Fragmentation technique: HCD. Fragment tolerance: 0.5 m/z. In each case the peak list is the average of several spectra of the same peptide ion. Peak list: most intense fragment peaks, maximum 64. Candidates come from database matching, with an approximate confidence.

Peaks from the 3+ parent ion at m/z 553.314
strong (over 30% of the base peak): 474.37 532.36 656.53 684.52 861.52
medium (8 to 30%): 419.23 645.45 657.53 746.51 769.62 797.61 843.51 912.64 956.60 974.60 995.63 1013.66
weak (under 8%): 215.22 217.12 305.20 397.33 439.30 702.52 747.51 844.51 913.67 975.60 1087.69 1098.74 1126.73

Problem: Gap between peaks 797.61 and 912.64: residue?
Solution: Gap: 115.03 | Match: aspartate (D) | Residue mass: 115.03

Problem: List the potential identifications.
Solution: RGLFPLIDTLLDER
Assignment confidence: 99%

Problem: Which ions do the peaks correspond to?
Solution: 419.23 y3 | 474.37 b4 | 532.36 y4 | 645.45 y5 | 656.53 a6 | 684.52 b6 | 746.51 y6 | 747.51 y6 isotope | 769.62 a7 | 797.61 b7 | 843.51 y7-H2O | 861.52 y7 | 912.64 b8 | 913.67 b8 isotope | 956.60 y8-H2O | 974.60 y8 | 975.60 y8 isotope | 995.63 b9-H2O | 1013.66 b9 | 1087.69 y9 | 1126.73 b10

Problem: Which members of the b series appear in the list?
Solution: b4, b6, b7, b8, b9 and b10.

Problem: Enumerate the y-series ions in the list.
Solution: y3, y4, y5, y6, y7, y8 and y9.